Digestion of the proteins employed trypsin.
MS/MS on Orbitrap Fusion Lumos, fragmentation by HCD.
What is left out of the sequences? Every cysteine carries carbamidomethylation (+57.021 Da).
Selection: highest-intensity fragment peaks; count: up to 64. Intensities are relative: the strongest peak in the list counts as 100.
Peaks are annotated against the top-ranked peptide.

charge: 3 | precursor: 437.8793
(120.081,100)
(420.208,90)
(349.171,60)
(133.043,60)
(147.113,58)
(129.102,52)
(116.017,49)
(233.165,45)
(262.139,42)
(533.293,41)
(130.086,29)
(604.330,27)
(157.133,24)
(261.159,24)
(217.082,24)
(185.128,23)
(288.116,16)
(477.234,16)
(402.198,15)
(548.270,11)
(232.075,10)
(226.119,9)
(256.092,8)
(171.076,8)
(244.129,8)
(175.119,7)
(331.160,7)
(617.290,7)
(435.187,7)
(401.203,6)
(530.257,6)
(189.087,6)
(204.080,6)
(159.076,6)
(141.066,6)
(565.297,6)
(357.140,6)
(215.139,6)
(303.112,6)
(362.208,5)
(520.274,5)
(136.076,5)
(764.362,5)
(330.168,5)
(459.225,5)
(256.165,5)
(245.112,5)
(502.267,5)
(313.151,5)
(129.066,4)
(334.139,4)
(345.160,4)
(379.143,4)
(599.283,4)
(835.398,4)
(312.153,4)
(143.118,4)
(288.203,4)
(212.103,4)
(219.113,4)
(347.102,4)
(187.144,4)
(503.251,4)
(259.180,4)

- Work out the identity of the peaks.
  y(1) +K 147.113; y(2) +D 262.139; y(3) +S 349.171; y(4) +A 420.208; y(5) +L 533.293; y(6) +A 604.330; y(7) +C 764.362; y(8) +A 835.398; b(2) +FL 261.159; b(3) +T 362.208; b(4) +D 477.234; b(5) +A 548.270; y(1)-H2O 129.102; y(1)-NH3 130.086; y(2)-H2O 244.129; y(2)-NH3 245.112; y(3)-H2O 331.160; y(4)-H2O 402.198; b(4)-H2O 459.225; b(5)-H2O 530.257; a(2) 233.165; a(5) 520.274; int(AS-H2O) 141.066; int(AL-CO) 157.133; int(AS) 159.076; int(AL) 185.128; int(LT-CO) 187.144; int(TD-CO) 189.087; int(AC-CO) 204.080; int(LT) 215.139; int(TD) 217.082; int(AC) 232.075; int(ALA) 256.165; int(TDA) 288.116; int(ACA) 303.112; int(LTD-H2O) 312.153; int(LTD) 330.168; int(CAL) 345.160; int(DAC) 347.102; int(LTDA) 401.203; immonium F 120.081; immonium C(cam) 133.043

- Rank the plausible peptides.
  1. FLTDACALASDK | 99%

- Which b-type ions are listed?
  b2, b3, b4 and b5.

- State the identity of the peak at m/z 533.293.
  For m/z 533.293, the assignment is y(5): the last 5 residues (LASDK), charge 1+.